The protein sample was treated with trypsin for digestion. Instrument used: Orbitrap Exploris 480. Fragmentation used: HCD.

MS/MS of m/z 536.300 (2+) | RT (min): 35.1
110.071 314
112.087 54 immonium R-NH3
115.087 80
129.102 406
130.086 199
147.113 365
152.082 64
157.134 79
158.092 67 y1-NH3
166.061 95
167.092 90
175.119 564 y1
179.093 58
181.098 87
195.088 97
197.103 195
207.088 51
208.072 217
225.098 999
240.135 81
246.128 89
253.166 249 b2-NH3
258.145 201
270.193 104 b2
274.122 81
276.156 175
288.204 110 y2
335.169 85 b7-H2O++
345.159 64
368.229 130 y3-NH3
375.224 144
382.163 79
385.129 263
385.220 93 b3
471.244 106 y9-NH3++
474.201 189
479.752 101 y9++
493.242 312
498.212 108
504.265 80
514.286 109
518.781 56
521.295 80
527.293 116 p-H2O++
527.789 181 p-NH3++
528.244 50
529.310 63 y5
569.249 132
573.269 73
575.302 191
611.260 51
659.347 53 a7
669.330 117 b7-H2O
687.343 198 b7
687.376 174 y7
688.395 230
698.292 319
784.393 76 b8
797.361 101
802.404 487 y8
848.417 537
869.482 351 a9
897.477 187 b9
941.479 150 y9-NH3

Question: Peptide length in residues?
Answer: Number of residues: 10.

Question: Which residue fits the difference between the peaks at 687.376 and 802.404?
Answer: The interval measures 115.028 and matches aspartate (D), residue mass 115.027.

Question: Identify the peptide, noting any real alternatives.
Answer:
1. IRDGTGSPIR, 99%
Likely also present: SHC(cam)IAEVEK (2+), giving y1 147.113, b2 225.098, y2 276.156, y3 375.224, b3 385.129, b4 498.212, y4 504.265, b5 569.249, y5 575.302, b6 698.292, b7 797.361, y7 848.417